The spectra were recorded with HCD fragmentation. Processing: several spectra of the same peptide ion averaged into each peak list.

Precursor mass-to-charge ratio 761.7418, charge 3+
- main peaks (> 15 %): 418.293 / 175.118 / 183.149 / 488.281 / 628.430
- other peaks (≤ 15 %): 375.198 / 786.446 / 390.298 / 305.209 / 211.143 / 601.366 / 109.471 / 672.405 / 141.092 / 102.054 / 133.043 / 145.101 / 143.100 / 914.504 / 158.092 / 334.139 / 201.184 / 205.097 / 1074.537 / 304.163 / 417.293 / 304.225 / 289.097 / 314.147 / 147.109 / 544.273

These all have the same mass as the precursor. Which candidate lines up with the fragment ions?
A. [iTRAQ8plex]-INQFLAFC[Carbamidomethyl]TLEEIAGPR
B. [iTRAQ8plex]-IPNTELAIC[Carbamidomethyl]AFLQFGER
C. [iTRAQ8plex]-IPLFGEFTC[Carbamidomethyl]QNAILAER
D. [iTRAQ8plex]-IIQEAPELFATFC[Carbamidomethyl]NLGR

Selected: C, [iTRAQ8plex]-IPLFGEFTC[Carbamidomethyl]QNAILAER.

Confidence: almost certain, 99%
Interpreted peaks:
- 102.054: imm(E)
- 133.043: imm(C(cam))
- 158.092: y1-NH3
- 175.118: y1
- 183.149: internal-PL-CO
- 205.097: internal-FG
- 211.143: internal-PL
- 289.097: internal-C[Carbamidomethyl]Q
- 304.163: y2
- 305.209: cleaved tag
- 314.147: internal-QNA
- 334.139: internal-FGE
- 375.198: y3
- 390.298: a1
- 418.293: b1
- 488.281: y4
- 544.273: internal-PLFGE
- 601.366: y5
- 628.430: b3
- 672.405: y6
- 786.446: y7
- 914.504: y8
- 1074.537: y9